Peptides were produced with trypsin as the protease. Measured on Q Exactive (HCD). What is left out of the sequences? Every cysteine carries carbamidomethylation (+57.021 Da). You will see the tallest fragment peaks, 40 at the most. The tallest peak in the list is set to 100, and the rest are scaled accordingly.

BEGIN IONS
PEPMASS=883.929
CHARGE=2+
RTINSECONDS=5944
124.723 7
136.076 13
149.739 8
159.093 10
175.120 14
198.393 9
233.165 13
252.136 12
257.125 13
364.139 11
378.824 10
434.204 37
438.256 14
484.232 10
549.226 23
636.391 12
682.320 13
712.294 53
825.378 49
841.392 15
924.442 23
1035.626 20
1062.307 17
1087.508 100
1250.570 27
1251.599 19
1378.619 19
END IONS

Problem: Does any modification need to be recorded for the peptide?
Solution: No, none to report.

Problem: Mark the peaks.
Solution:
y1 +R 175.12
y4 +SGD 434.20
y5 +D 549.23
y6 +Y 712.29
y7 +I 825.38
y8 +V 924.44
y9 +Y 1087.51
y10 +Y 1250.57
y11 +Q 1378.62
a2 233.17
internal-QQ 257.13
imm Y 136.08

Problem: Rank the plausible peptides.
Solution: FLQQYYVIYDSGDR - high, 99%

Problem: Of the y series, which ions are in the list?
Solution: y1, y4, y5, y6, y7, y8, y9, y10 and y11.

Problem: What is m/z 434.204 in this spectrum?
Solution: m/z 434.204 is assigned as y4, that is, the last 4 residues (SGDR), charge 1+.

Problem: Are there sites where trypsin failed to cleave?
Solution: None present.